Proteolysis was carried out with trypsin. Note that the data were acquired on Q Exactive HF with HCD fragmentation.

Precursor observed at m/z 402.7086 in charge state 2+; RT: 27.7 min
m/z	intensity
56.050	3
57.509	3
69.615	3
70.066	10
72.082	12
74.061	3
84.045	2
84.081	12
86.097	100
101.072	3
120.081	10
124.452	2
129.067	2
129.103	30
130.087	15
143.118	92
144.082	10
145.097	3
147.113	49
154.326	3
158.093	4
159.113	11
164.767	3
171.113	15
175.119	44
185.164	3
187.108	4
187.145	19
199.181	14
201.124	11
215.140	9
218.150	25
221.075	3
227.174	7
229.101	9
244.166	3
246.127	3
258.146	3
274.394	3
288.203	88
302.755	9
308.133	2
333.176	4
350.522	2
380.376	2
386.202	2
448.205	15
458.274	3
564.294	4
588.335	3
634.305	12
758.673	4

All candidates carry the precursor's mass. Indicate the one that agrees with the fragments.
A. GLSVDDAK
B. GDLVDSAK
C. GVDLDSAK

Answer: A
Match counts for b and y ions: 7 for A, 2 for B and 2 for C.

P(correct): 99%
Annotation: 147.113: y1 | 218.150: y2 | 333.176: y3 | 448.205: y4 | 634.305: y6 | 171.113: b2 | 258.146: b3 | 129.103: y1-H2O | 130.087: y1-NH3 | 201.124: y2-NH3 | 143.118: a2 | 159.113: SV-CO internal | 187.108: SV internal | 72.082: imm V | 84.081: imm K-NH3 | 86.097: imm L/I